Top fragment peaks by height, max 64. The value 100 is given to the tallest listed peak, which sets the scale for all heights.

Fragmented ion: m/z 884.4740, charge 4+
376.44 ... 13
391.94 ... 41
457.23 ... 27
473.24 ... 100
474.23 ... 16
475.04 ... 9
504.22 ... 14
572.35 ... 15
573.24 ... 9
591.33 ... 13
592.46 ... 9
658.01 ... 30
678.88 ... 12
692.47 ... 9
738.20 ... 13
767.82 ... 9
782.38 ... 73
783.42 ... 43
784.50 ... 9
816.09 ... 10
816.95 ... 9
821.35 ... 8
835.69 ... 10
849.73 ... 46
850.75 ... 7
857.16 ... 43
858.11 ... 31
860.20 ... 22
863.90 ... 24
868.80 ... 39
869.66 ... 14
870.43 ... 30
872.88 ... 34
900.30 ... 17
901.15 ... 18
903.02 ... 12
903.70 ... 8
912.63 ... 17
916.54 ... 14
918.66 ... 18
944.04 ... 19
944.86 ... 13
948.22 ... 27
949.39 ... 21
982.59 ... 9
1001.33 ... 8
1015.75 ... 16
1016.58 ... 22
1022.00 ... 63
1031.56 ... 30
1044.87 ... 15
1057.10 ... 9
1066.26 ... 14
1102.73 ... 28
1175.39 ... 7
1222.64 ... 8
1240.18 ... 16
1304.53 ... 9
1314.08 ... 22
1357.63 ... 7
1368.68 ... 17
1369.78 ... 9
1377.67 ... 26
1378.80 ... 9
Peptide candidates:
1. [TMT6plex]-VQPPSPLPSSIDSNSSPEEATQFQPIVPK[TMT6plex]: 99%
Chemical formula: C152[13C]8H254N36[15N]2O51 | Calculated monoisotopic mass: 3533.8659 Da | Matched intensity: 38% | Cleavages seen: 12 of 28 | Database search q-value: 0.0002 | Observed mass: 3533.867 Da | Residues whose order the peaks leave open: V1-Q2, P3-S5, P6-D12, P17-E19, A20-T21, Q22-Q24, P25-I26, P28-K29
Ion assignments: y5++ 391.94, b2 457.23, y2 473.24, y2 isotope 474.23, y3 572.35, b5 738.20, y5 782.38, y5 isotope 783.42, b14-H2O++ 816.09, y13++ 857.16, b15++ 868.80, y14++ 900.30, b16-H2O++ 903.02, y15++ 944.04, y16++ 1001.33, y17++ 1044.87, b21++ 1175.39, y10 1357.63

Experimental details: The sample is from Mus musculus. Enzymatic digestion was performed using trypsin. The peptide ions were fragmented by CID. Fragment tolerance: 0.5 m/z.